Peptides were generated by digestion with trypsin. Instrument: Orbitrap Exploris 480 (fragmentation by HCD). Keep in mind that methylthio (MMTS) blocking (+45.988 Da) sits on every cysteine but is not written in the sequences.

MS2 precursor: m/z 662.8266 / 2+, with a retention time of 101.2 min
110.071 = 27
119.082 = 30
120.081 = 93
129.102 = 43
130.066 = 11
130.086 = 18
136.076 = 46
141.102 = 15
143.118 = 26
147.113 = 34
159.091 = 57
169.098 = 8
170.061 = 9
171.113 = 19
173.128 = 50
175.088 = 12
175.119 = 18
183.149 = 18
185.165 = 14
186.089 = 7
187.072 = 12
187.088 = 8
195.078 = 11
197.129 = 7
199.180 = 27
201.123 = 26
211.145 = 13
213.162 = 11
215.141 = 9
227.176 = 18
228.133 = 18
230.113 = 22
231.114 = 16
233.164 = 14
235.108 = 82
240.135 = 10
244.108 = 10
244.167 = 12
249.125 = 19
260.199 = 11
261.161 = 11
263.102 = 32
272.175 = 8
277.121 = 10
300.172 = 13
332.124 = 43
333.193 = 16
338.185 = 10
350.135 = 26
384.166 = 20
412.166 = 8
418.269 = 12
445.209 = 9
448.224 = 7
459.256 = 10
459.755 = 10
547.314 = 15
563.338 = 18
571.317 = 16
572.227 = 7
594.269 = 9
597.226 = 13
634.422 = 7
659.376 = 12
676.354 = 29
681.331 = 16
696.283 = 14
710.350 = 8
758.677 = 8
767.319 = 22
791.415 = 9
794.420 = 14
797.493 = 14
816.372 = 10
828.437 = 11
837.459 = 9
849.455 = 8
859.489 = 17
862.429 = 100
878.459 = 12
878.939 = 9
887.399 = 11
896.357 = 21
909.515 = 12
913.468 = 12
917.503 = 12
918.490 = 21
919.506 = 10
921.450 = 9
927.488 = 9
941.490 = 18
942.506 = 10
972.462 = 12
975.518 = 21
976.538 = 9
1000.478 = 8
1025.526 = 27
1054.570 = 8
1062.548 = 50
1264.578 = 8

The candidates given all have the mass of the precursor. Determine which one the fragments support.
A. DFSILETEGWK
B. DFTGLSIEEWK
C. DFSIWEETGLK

C, that is, DFSIWEETGLK. Compare the matched b and y ions: 7 for A, 4 for B and 10 for C.

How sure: very high
Assignments: 120.08 is imm. F | 129.10 is y1-H2O | 130.09 is y1-NH3 | 147.11 is y1 | 159.09 is imm. W | 235.11 is a2 | 260.20 is y2 | 263.10 is b2 | 332.12 is b3-H2O | 350.14 is b3 | 418.27 is y4 | 445.21 is b4-H2O | 547.31 is y5 | 676.35 is y6 | 862.43 is y7 | 975.52 is y8 | 1062.55 is y9